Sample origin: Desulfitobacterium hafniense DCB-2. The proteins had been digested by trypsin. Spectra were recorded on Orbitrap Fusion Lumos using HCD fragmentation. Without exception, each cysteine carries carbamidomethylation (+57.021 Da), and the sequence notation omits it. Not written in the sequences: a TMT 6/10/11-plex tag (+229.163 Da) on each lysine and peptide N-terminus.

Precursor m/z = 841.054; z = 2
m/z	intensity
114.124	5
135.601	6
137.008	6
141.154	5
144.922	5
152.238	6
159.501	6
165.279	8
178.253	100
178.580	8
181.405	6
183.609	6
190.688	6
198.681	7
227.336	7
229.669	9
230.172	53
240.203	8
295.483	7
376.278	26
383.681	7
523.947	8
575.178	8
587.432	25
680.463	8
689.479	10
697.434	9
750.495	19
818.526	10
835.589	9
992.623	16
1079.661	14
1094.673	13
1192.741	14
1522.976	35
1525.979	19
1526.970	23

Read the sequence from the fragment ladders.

Precursor m/z 841.054 at 2+ works out to 1680.093 Da neutral mass.

y ions in order from the C-terminus, measured from water plus a proton (19.018):
y1 376.278: +357.260 = K(+229.16)
y 689.479: +313.201 = unidentified residues
y 818.526: +129.047 = E
y 1094.673: +276.147 = a gap that could be L/I + Y
Last y -> MH+ (whole peptide): 586.43 = K(+229.16) with the terminal +229.16

The b ladder begins at 1.007 (a proton) and is read from the N-terminus:
b1 587.432: +586.425 = K(+229.16) with the terminal +229.16
b2 750.495: +163.063 = Y
b4 992.623: +242.128 = a gap that could be E + L/I
b5 1079.661: +87.038 = S
b6 1192.741: +113.080 = L/I
Whole peptide (MH+, less water) minus the last b ion: 470.35 = a gap that could be K(+229.16) + L/I

Joining the ladders at b 750.495 and y 818.526: 113.09 = L/I
Joining the ladders at b 1192.741 and y 376.278: 113.09 = L/I

Sequence matched: KYIESLLK (theoretical mass 1680.079 Da). Note that the steps do not separate L from I.

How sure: very strong
Ions assigned:
376.278 → y1 +K
689.479 → y4 +SLL
818.526 → y5 +E
1094.673 → y7 +YI
587.432 → b1 +K
750.495 → b2 +Y
992.623 → b4 +IE
1079.661 → b5 +S
1192.741 → b6 +L
835.589 → a3
230.172 → tag ion